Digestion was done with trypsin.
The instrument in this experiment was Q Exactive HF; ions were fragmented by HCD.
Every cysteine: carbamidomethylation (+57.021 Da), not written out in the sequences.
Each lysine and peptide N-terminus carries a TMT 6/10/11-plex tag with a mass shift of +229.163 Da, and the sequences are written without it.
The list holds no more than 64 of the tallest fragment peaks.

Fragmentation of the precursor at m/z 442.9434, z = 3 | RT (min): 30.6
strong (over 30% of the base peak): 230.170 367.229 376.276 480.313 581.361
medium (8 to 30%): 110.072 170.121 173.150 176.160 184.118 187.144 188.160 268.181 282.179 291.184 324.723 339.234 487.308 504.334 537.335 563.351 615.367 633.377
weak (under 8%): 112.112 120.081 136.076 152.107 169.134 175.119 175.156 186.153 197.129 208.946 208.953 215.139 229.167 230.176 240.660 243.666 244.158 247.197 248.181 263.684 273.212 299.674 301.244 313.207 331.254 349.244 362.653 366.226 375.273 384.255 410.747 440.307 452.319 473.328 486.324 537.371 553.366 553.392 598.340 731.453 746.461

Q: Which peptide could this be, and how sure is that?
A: HLTIEQK
Estimated probability: 0.99

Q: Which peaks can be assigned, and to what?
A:
- y1, 376.276
- y2, 504.334
- y3, 633.377
- y4, 746.461
- b1, 367.229
- b1^2+, 184.118
- b2, 480.313
- b2^2+, 240.660
- b3, 581.361
- b3^2+, 291.184
- y2-H2O, 486.324
- y2-NH3, 487.308
- y2-NH3^2+, 244.158
- y3-H2O, 615.367
- b3-H2O, 563.351
- b3-H2O^2+, 282.179
- a1, 339.234
- a2, 452.319
- a3, 553.366
- int. LT-CO, 187.144
- int. LT-H2O, 197.129
- int. LT, 215.139
- Imm-H, 110.072
- intact tag, 230.170

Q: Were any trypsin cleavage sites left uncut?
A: The peptide contains none.

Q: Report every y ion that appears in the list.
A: y1, y2, y3 and y4.

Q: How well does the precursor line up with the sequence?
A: Calculated m/z: 442.9430; error: +0.8 ppm.

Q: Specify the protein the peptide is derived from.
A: Pyruvate dehydrogenase phosphatase regulatory subunit, mitochondrial (PDPR, Q8NCN5), residues 94 to 100.